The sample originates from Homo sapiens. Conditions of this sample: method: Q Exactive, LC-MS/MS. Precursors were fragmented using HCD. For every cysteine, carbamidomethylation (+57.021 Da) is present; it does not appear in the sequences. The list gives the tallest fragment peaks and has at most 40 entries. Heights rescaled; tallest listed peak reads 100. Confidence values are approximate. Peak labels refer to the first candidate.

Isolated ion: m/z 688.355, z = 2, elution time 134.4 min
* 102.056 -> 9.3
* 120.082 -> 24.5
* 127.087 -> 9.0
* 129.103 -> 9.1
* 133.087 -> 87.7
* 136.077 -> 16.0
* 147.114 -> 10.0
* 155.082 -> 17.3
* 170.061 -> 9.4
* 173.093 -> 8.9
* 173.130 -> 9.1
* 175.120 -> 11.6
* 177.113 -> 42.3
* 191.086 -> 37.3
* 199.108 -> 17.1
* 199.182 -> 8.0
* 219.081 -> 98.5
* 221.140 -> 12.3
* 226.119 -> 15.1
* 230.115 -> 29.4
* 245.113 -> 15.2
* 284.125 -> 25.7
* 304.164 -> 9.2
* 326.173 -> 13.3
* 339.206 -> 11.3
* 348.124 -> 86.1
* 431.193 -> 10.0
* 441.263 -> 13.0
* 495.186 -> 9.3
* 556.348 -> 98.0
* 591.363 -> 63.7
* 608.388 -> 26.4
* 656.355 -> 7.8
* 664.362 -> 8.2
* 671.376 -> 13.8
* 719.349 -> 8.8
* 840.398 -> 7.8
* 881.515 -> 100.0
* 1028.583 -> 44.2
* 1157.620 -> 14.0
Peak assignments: {"881.515": "y8", "219.081": "b2", "556.348": "y5", "348.124": "b3", "1028.583": "y9", "191.086": "a2", "284.125": "b3-64", "120.082": "imm(F)", "155.082": "b2-64", "226.119": "int(PQ)", "1157.620": "y10", "671.376": "y6", "326.173": "int(PLD)", "441.263": "y8^2", "339.206": "int(PQL)", "147.114": "y1", "431.193": "b4-64", "102.056": "imm(E)", "129.103": "y1-18", "656.355": "precursor-64^2"}
Interpretation: M(+15.99)AEFPLDPQLAK
Confidence: 99%
Runners-up: -
Modifications: oxidation on M1
Molecular formula: C62H98N14O19S
Protein: ATP-dependent RNA helicase DHX15 (DHX15, O43143)
Precursor neutral mass: 1374.695 Da